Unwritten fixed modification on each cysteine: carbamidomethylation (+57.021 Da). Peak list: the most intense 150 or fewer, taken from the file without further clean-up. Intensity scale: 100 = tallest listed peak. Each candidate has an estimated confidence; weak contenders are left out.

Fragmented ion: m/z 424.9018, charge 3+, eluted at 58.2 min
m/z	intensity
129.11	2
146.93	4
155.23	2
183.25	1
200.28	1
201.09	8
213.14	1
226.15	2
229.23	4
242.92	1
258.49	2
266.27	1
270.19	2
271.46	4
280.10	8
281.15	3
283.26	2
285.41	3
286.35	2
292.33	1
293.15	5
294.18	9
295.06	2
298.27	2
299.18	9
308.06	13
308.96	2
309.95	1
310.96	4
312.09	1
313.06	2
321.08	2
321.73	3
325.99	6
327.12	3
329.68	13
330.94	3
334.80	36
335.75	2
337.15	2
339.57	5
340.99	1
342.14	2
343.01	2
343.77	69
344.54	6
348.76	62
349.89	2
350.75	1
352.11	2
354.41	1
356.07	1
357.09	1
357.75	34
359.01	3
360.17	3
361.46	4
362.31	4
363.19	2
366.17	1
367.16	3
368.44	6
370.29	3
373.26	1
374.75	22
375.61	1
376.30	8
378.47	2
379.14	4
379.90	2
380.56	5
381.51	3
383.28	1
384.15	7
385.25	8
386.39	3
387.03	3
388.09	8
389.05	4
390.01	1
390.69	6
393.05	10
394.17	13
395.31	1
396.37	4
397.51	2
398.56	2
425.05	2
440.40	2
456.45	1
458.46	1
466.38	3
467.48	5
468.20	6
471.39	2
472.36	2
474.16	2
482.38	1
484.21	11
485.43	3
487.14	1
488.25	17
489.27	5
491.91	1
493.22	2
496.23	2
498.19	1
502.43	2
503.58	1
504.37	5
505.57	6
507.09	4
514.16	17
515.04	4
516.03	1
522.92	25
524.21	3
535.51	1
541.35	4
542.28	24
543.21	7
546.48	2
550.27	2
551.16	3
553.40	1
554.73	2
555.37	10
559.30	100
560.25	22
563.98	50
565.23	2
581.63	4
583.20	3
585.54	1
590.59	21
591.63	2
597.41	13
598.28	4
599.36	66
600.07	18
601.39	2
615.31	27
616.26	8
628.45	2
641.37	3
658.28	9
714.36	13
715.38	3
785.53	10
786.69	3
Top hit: DLRETVAKVNAG - 99%
Theoretical neutral mass: 1271.6834 Da | Intensity explained: 53% | Bond coverage: 9 of 11 | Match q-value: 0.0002 | Protein: Iron-sulfur cluster biogenesis chaperone, mitochondrial (ssc1, P22774) | Protein positions: 614-625 | Organism: Schizosaccharomyces pombe | Precursor neutral mass: 1271.684 Da | Order not shown by the fragments: D1-L2, V9-N10
Peak assignments: y4 at 360.17, y5 at 488.25, y6 at 559.30, y6^2 at 280.10, y7 at 658.28, y7^2 at 329.68, y10^2 at 522.92, b3 at 385.25, b4 at 514.16, b5 at 615.31, b5^2 at 308.06, b6 at 714.36, b6^2 at 357.75, b7 at 785.53, b7^2 at 393.05, b10^2 at 563.98, b10^3 at 376.30, b11^2 at 599.36, y6-NH3 at 542.28, b3-H2O at 367.16, b4-H2O at 496.23, a2 at 201.09, b6-H2O^2 or y10^3 at 348.76, y5 iso1 at 489.27, b4 iso1 at 515.04, y6-NH3 iso1 at 543.21, y6 iso1 at 560.25, b5 iso1 at 616.26, b6 iso1 at 715.38, b7 iso1 at 786.69

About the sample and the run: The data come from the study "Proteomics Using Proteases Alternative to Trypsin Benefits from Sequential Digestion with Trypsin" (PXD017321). The material is from Schizosaccharomyces pombe OY26. Recorded for this sample: strain: oy26; material: whole cell lysate; extract: in-gel digest with AspN. Enzyme used for proteolysis: Asp-N. The spectra come from LTQ Orbitrap Elite, and fragmentation was by CID. Fragment m/z values are accurate only to about 0.5.